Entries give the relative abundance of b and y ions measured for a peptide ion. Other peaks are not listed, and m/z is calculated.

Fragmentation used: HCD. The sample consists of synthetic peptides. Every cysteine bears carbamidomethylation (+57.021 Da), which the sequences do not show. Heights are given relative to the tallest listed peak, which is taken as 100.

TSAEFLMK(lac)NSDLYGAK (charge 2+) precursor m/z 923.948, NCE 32
147.113	98	y1
189.087	29	b2
218.150	34	y2
260.124	29	b3
275.171	100	y3
389.167	76	b4
438.235	57	y4
534.272	17	y9++
536.235	46	b5
551.319	28	y5
591.279	14	b10++
648.792	13	b11++
666.346	32	y6
705.334	48	b12++
753.378	10	y7
794.390	3	y13++
867.421	71	y8
1067.537	82	y9
1198.577	90	y10
1311.661	34	y11
1409.662	4	b12
1458.730	10	y12

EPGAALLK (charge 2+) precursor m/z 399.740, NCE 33
147.113	100	y1
222.663	3	y4++
227.103	3	b2
260.197	86	y2
284.124	3	b3
335.218	21	y7++
355.161	10	b4
373.281	34	y3
426.198	3	b5
444.318	60	y4
515.355	12	y5
572.377	93	y6
669.429	4	y7

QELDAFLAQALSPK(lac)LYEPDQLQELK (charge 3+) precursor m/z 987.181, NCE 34
147.113	100	y1
195.123	10	y3++
258.108	20	b2
260.197	56	y2
371.193	15	b3
557.257	14	b5
704.325	29	b6
758.441	12	y6
817.409	18	b7
836.943	12	y13++
849.459	68	b15++
888.446	22	b8
1099.563	31	y9
1262.626	37	y10
1350.674	13	b23++
1375.710	18	y11
1697.911	89	b15

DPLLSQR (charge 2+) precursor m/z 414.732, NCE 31
175.119	27	y1
213.087	36	b2
252.150	1	y4++
303.178	8	y2
308.692	1	y5++
326.171	37	b3
357.219	24	y6++
390.210	77	y3
439.255	5	b4
503.294	100	y4
526.287	1	b5
616.378	60	y5
654.346	1	b6
713.430	1	y6

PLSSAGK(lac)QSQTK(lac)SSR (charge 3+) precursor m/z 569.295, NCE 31
175.119	100	y1
211.144	45	b2
262.151	45	y2
298.176	22	b3
325.677	8	y5++
349.183	83	y3
357.195	50	b7++
385.208	12	b4
421.224	5	b8++
456.245	25	b5
549.299	53	y4
625.820	10	y10++
650.347	77	y5
661.339	6	y11++
713.383	26	b7
778.405	28	y6
865.437	60	y7
993.496	38	y8

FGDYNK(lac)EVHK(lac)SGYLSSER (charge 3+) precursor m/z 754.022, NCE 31
175.119	33	y1
205.097	34	b2
296.158	1	y5++
304.162	3	y2
320.124	68	b3
391.194	8	y3
478.226	34	y4
483.187	4	b4
513.232	3	b8++
549.775	1	y9++
591.310	17	y5
597.230	7	b5
618.304	33	y10++
667.839	13	y11++
681.820	1	b10++
725.336	2	b11++
732.360	20	y12++
754.373	100	y6
797.346	3	b6
811.394	28	y7
832.418	37	y13++
835.378	2	b13++
889.439	40	y14++
898.427	49	y8
926.389	4	b7
935.436	2	b15++
970.971	23	y15++
1025.457	1	b8
1028.484	17	y16++
1056.995	35	y17++
1098.543	25	y9
1162.516	2	b9
1235.601	28	y10
1334.670	9	y11
1463.713	8	y12
1506.686	1	b12
1663.829	1	y13
1777.871	1	y14
1782.833	1	b14

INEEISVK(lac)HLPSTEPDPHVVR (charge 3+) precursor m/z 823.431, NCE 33
175.119	10	y1
228.134	20	b2
255.661	2	y4++
274.187	3	y2
304.187	12	y5++
357.177	11	b3
361.701	1	y6++
373.256	3	y3
410.227	4	y7++
486.219	10	b4
510.315	2	y4
561.793	1	b9++
568.788	1	y10++
599.304	1	b5
607.367	100	y5
617.315	3	y11++
673.857	1	y12++
686.336	1	b6
722.394	2	y6
742.386	3	y13++
819.447	22	y7
842.444	3	y14++
891.979	1	y15++
935.495	6	y16++
948.490	4	y8
992.037	4	y17++
1049.537	4	y9
1056.558	4	y18++
1121.079	5	y19++
1122.579	8	b9
1136.569	5	y10
1178.101	3	y20++
1233.622	67	y11
1346.706	11	y12
1483.765	7	y13
1649.838	1	b14
1683.881	2	y14